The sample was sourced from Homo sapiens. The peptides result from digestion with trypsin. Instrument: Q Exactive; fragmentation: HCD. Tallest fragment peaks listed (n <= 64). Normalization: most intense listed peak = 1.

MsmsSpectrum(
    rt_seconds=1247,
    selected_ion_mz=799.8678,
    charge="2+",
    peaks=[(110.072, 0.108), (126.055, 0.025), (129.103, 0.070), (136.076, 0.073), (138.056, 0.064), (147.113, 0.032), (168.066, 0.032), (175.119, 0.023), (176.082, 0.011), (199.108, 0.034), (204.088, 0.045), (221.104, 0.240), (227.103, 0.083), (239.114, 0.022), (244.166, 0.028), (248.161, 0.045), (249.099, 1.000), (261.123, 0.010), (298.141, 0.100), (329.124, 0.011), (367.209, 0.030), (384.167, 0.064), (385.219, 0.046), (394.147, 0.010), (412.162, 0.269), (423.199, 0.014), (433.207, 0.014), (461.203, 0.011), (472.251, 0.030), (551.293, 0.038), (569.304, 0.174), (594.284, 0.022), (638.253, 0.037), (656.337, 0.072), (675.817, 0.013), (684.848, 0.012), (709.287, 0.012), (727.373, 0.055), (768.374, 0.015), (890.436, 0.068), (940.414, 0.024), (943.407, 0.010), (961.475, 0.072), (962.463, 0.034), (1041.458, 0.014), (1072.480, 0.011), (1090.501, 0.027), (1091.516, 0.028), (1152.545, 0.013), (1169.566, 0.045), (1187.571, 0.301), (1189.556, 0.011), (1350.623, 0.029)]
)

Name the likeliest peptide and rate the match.
[-17.0265]-QHYPEAYASPSHTK
Estimated probability: 99%

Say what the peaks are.
110.07 is imm(H) | 129.10 is y1-H2O | 136.08 is imm(Y) | 147.11 is y1 | 199.11 is int(PE-CO) | 221.10 is a2 | 227.10 is int(PE) | 239.11 is int(HT) | 248.16 is y2 | 249.10 is b2 | 261.12 is int(YP) | 298.14 is int(PEA) | 367.21 is y3-H2O | 384.17 is a3 | 385.22 is y3 | 394.15 is b3-H2O | 412.16 is b3 | 423.20 is int(PSHT) | 461.20 is int(YPEA) | 472.25 is y4 | 551.29 is y5-H2O | 569.30 is y5 | 594.28 is y11^2 | 638.25 is b5 | 656.34 is y6 | 675.82 is y12^2 | 709.29 is b6 | 727.37 is y7 | 890.44 is y8 | 943.41 is b8 | 961.48 is y9 | 1090.50 is y10 | 1169.57 is y11-H2O | 1187.57 is y11 | 1350.62 is y12

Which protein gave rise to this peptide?
Paired box protein Pax-8 (PAX8, Q06710), residues 243 to 256.

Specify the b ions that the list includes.
b2, b3, b5, b6 and b8.